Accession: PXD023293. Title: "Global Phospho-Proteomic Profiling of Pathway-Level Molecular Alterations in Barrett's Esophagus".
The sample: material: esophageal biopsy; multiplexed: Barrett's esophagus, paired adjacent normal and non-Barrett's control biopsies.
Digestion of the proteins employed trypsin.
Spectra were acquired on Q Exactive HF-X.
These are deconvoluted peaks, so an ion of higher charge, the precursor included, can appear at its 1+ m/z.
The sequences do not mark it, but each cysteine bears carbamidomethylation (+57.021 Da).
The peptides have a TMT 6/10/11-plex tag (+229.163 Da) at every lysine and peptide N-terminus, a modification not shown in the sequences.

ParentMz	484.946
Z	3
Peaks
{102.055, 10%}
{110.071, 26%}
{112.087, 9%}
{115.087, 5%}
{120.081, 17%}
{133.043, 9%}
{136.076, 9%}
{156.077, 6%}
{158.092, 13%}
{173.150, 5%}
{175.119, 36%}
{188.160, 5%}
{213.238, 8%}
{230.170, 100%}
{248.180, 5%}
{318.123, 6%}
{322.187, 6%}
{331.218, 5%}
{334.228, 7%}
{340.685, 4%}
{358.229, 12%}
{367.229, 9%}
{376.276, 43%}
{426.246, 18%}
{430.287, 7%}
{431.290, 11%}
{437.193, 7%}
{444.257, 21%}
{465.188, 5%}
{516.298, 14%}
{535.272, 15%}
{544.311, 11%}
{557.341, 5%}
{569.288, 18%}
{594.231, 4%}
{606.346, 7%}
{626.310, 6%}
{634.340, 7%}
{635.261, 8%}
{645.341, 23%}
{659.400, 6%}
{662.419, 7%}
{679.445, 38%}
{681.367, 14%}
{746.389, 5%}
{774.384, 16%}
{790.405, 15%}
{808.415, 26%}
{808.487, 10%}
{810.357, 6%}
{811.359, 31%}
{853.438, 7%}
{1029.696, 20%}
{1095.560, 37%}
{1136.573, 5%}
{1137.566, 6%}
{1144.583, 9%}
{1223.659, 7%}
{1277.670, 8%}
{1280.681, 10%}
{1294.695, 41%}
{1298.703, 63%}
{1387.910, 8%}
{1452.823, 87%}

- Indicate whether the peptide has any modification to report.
  No, nothing to report.

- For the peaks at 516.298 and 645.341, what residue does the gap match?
  The peaks are 129.043 apart, matching glutamate (E) with residue mass 129.043.

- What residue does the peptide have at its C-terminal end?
  Lysine, written K.

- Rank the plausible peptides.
  1. QSAEEFRK, very strong

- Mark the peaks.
  - 102.055: imm(E)
- 112.087: imm(R-NH3)
- 120.081: imm(F)
- 230.170: intact tag
- 358.229: b1
- 376.276: y1
- 516.298: b3
- 645.341: b4
- 662.419: y3-NH3
- 679.445: y3
- 746.389: a5
- 774.384: b5
- 808.487: y4
- 1452.823: p

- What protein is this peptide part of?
  Isoform 3 of Dystonin (DST, Q03001-3), residues 1749 to 1756.

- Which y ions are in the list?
  y1, y3 and y4.

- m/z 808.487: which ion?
  m/z 808.487, ion y4, the last 4 residues (EFRK), charge 1+.